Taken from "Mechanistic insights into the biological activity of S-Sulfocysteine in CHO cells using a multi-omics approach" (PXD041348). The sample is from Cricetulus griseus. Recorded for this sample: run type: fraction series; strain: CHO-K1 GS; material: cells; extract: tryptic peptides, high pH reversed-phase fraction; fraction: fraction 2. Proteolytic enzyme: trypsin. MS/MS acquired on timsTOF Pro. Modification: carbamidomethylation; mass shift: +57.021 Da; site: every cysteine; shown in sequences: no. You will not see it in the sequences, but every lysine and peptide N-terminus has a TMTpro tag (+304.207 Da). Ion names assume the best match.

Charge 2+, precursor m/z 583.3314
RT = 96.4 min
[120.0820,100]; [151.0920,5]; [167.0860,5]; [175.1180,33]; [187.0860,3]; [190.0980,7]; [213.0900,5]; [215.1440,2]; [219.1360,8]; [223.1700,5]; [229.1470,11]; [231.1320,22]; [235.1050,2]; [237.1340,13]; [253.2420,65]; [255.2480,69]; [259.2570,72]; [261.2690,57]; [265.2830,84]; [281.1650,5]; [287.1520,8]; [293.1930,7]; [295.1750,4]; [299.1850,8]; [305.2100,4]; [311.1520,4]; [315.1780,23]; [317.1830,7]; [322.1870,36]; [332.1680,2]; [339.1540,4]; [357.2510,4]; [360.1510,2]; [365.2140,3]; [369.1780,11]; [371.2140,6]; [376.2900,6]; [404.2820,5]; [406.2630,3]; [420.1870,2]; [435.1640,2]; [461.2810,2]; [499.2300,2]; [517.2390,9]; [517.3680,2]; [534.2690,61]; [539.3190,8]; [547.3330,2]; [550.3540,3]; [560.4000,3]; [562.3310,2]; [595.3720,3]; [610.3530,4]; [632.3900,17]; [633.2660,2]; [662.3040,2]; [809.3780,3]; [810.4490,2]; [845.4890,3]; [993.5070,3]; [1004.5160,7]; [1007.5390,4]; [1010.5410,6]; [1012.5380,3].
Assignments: 175.1180 y1+ +R, 322.1870 y2+ +F, 534.2690 y4+ +PD, 404.2820 b1+ +V, 517.3680 b2+ +L, 632.3900 b3+ +D, 420.1870 y3-NH3+, 517.2390 y4-NH3+, 376.2900 a1+, 120.0820 F immonium
Peptide call: VLDPDFR (confidence 0.95)
Calculated mass: 1164.6464 Da
Error: +1.6 ppm
Matched intensity: 31%
Cleavages seen: 5 of 6
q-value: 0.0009
Observed mass: 1164.648 Da
Residues whose order the peaks leave open: P4-D5